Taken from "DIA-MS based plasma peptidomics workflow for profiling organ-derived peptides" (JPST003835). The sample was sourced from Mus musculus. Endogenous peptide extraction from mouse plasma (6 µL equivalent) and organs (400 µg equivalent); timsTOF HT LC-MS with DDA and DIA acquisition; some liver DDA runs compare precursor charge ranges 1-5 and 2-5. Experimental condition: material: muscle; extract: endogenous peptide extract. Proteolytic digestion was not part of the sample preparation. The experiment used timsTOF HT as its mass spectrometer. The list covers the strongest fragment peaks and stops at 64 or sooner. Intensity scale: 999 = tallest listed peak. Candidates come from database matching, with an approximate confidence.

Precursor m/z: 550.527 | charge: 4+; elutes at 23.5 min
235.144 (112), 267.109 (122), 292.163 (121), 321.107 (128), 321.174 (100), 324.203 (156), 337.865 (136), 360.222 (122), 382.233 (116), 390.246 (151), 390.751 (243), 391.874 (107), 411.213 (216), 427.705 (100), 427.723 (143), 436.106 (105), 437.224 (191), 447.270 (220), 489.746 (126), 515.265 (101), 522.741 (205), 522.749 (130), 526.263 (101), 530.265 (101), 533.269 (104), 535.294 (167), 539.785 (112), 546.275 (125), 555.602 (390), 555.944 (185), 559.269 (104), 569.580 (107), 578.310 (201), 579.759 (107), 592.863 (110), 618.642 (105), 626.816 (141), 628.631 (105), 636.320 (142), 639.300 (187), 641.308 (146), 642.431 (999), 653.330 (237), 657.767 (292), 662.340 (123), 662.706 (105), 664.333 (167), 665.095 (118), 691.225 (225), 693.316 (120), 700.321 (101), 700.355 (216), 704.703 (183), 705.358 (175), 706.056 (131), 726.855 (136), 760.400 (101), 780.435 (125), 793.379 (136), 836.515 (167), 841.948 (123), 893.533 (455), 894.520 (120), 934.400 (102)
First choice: SGVYKHEAGDMMGGHAIRILG, 90%
Modified residues: none | Formula: C94H151N29O28S2 | Calculated mass: 2198.0725 Da | Intensity explained: 34% | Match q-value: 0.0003 | Protein's organism: Mus musculus
Explained peaks: 390.246 (y7++), 427.705 (b8-H2O++), 447.270 (y9++), 489.746 (y18++++), 522.741 (b10++), 535.294 (b5), 546.275 (parent-NH3++++), 555.602 (y16+++), 578.310 (y11++), 626.816 (y12-H2O++), 642.431 (y6), 664.333 (y13++), 836.515 (y8), 893.533 (y9)